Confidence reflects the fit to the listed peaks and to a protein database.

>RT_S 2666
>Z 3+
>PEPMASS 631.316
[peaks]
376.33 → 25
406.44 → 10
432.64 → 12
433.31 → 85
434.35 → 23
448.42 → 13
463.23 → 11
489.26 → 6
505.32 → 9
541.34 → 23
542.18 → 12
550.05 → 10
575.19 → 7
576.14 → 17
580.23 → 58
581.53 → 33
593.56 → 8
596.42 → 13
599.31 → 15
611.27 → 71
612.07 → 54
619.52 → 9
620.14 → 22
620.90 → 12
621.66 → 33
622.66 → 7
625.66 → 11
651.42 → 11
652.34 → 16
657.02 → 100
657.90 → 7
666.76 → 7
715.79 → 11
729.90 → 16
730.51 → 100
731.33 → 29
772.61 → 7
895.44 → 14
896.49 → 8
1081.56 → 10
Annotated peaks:
376.33 → y1
406.44 → y5^2+
433.31 → y2
434.35 → y2 isotope
448.42 → b5^2+
541.34 → b7^2+
580.23 → y3
620.14 → y9^2+
621.66 → b8^2+
625.66 → precursor-H2O^3+
651.42 → y4
657.02 → b9^2+
730.51 → b10^2+
895.44 → b5
896.49 → b5 isotope
1081.56 → b7
Match: [+229.1629]-FM[+15.9949]EELGEC[+57.0215]AFGK[+229.1629]
Conf.: very strong, 99%
Other candidates: none in contention
Modifications: a TMT 6/10/11-plex tag on the N-terminus, oxidation on M2, carbamidomethylation on C8 and a TMT 6/10/11-plex tag on K12; Molecular formula: C78[13C]8H132N16[15N]2O25S2; Calculated mass: 1890.9262 Da; Matched intensity: 58%; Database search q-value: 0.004; Residues whose order the peaks leave open: F1-E3, E4-L5, G6-E7

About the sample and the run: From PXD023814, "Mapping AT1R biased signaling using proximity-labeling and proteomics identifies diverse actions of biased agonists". Organism of origin: Homo sapiens. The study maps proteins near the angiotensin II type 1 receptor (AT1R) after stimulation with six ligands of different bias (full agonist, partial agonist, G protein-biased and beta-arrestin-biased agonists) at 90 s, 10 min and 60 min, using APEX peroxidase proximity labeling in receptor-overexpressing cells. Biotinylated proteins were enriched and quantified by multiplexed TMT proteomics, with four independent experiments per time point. The sample: material: cells (streptavidin-enriched proximity-labeled proteins); genotype: doxycycline-inducible AT1R-APEX overexpression; extract: biotin-streptavidin enrichment; method: TMT multiplexed labeling, Orbitrap. Proteolysis: trypsin. Precursors were fragmented using CID. Fragment masses are of low resolution, good to about 0.5 m/z.